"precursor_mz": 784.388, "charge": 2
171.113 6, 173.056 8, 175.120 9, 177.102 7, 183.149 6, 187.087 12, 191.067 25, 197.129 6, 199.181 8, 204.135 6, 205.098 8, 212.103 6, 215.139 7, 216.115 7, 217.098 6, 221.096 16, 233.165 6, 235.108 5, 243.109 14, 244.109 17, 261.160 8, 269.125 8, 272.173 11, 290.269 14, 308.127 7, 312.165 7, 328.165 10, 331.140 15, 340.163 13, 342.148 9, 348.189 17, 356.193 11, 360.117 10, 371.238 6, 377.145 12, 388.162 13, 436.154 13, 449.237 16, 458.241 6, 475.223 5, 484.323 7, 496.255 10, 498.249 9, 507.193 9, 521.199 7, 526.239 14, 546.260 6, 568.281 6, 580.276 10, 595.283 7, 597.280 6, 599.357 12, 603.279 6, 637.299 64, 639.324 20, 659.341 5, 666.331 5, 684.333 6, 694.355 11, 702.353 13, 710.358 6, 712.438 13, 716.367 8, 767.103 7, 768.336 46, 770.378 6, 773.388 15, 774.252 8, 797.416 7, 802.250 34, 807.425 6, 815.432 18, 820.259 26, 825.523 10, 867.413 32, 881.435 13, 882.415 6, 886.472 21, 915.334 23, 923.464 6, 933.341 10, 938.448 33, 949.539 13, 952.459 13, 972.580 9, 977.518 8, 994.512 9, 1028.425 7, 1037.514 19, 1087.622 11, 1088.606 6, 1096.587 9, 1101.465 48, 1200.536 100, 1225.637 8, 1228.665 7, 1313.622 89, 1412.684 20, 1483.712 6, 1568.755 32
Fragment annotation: y1 +R (175.12), y2 +P (272.17), y3 +V (371.24), y4 +I (484.32), y5 +D (599.36), y6 +I (712.44), y7 +L (825.52), y8 +F (972.58), y9 +D (1087.62)
Rank 1: SDMFDFLIDIVPR
Probability: 90%
PTMs: none
Formula: C72H110N16O21S
Calculated monoisotopic mass: 1566.7752 Da
Explained intensity: 6%
Backbone bonds with an ion: 9 of 12
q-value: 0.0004
Organism: Sordaria macrospora
Observed mass: 1566.761 Da
Residues the ladder does not order: S1-F4

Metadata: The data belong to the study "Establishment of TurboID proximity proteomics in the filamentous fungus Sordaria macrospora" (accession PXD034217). Species of origin: Sordaria macrospora. Sample conditions: material: mycelium; medium: Sordaria Westergaard's medium with 50 nM biotin and 40 mg/L arginine; time: 4 days growth; treatment: biotin boost 10 µM, 30 min; extract: biotin affinity purification (Strep-Tactin). Peptides were produced with trypsin as the protease. Recorded on Q Exactive HF. Note that fragments of known charge are reported as if singly charged.